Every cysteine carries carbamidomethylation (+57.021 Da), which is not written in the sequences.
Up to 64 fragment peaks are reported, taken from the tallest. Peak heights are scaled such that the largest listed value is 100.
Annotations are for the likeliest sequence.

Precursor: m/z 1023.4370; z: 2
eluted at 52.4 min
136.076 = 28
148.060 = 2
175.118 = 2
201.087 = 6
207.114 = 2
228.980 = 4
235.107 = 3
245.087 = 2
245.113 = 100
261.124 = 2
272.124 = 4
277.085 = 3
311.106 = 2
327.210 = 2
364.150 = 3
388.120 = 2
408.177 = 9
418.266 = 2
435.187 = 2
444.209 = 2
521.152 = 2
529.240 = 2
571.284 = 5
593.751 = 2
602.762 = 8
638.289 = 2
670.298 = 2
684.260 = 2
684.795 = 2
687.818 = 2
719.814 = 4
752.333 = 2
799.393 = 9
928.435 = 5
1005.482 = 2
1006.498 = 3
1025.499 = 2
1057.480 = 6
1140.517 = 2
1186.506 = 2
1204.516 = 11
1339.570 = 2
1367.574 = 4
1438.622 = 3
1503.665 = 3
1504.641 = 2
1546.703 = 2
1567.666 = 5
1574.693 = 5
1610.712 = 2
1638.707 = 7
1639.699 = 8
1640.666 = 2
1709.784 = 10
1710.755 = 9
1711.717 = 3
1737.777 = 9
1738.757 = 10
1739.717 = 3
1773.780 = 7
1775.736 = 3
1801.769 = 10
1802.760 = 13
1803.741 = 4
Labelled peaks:
ion	m/z
y2	245.11
Imm-Y	136.08
b15 iso1	1802.76
b10	1204.52
b15	1801.77
b7	799.39
y3	408.18
b14 iso1	1639.70
b10 2+	602.76
b14	1638.71
b9	1057.48
internal AE	201.09
b14-CH4SO	1574.69
b5	571.28
b8	928.44
b13	1567.67
b11	1367.57
internal AEA	272.12
b12 2+	719.81
b13-CH4SO	1503.67
b12	1438.62
internal YA	235.11
internal YAE	364.15
internal EM[+15.9949]	277.09
internal YA-CO	207.11
b10-H2O 2+	593.75
a14	1610.71
internal YP	261.12
y1	148.06
b9 2+	529.24
b3	327.21
internal M[+15.9949]Y	311.11
internal DEEM[+15.9949]	521.15
internal YAEA	435.19
b10-CH4SO	1140.52
b10-H2O	1186.51
Best hit: GIREDLDEEM[+15.9949]YAEAYPE
Probability correct: 99%
Formula: C87H128N20O35S | Monoisotopic mass: 2044.8572 Da | Precursor mass error: +1.1 ppm | Intensity explained: 74% | Bond coverage: 12 of 16 | Order not fixed by the main ion series: G1-R3, E4-D5, L6-D7

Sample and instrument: Sample details: organism: Metallosphaera javensis; material: whole cells; treatment: none (host monoculture). Proteolysis: trypsin. Note that the data were acquired on Orbitrap Exploris 480 with HCD fragmentation.